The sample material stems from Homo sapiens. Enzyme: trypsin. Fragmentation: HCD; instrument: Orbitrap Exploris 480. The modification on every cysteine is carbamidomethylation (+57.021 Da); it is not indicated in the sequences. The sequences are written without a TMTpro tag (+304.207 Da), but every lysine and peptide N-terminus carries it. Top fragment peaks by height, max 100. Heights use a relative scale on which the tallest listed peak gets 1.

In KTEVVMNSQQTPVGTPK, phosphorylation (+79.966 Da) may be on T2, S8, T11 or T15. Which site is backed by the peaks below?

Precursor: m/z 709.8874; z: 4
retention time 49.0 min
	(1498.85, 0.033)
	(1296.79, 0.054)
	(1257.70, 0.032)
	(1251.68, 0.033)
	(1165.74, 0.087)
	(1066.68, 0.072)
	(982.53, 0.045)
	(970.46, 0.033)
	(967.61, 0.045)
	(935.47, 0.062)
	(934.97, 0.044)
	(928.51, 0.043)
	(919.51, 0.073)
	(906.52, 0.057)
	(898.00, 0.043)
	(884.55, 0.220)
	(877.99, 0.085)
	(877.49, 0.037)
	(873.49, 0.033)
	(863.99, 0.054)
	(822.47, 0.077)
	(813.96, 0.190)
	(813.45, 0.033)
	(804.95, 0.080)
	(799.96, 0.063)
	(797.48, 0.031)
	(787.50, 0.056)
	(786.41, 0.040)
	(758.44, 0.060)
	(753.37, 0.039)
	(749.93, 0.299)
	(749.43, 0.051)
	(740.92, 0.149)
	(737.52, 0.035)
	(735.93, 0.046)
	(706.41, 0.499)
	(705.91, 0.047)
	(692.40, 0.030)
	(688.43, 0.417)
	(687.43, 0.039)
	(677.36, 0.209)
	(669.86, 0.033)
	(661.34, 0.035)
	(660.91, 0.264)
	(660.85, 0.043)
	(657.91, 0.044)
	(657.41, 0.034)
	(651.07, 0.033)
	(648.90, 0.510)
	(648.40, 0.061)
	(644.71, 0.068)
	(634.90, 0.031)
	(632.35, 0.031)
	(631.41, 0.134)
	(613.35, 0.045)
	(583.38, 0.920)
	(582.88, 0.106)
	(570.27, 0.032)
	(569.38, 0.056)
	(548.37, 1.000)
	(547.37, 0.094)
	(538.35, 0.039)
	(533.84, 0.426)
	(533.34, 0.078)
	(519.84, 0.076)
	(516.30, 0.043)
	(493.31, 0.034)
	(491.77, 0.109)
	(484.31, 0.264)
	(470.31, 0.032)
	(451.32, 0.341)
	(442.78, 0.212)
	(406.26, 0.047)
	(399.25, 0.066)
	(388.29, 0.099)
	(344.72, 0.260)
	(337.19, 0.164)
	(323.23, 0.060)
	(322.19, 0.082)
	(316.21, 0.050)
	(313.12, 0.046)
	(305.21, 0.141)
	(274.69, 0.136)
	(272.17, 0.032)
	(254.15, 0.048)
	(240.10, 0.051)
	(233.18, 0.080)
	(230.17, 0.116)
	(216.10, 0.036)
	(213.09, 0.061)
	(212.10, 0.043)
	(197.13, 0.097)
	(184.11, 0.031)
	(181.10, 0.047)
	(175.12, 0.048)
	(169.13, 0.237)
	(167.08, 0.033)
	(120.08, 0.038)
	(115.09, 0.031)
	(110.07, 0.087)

The site is T15, that is, KTEVVMNSQQTPVGT(+79.97)PK. On the basis of y6++ at 491.77, y4 at 786.41 and y6 at 982.53, the site that fits is T15, not T11. Agreement with y6++ at 491.77, b8++ at 749.43 and y6 at 982.53 is found for T15 but not for S8. The fragment evidence, b4++ at 533.84, b5++ at 583.38 and b6++ at 648.90, agrees with T15 but not with T2.

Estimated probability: 90%
Interpreted peaks: int PV-CO at 169.13, int PV at 197.13, int SQ at 216.10, int PVG at 254.15, y2++ at 274.69, whole tag at 305.21, y3-H3PO4++ at 316.21, y4-H3PO4++ at 344.72, y6-H3PO4++ at 442.78, y1 at 451.32, b3++ at 484.31, y6++ at 491.77, y7-H3PO4++ at 493.31, b4++ at 533.84, y2 at 548.37, b5++ at 583.38, y3-H3PO4 at 631.41, b6++ at 648.90, y9-H2O++ at 661.34, y4-H3PO4 at 688.43, b1 at 737.52, b8-NH3++ at 740.92, b8++ at 749.43, y4 at 786.41, y5-H3PO4 at 787.50, b9-NH3++ at 804.95, b10++ at 877.49, y6-H3PO4 at 884.55, b11-NH3++ at 919.51, y14++ at 935.47, b3 at 967.61, y6 at 982.53, b4 at 1066.68, b5 at 1165.74, b6 at 1296.79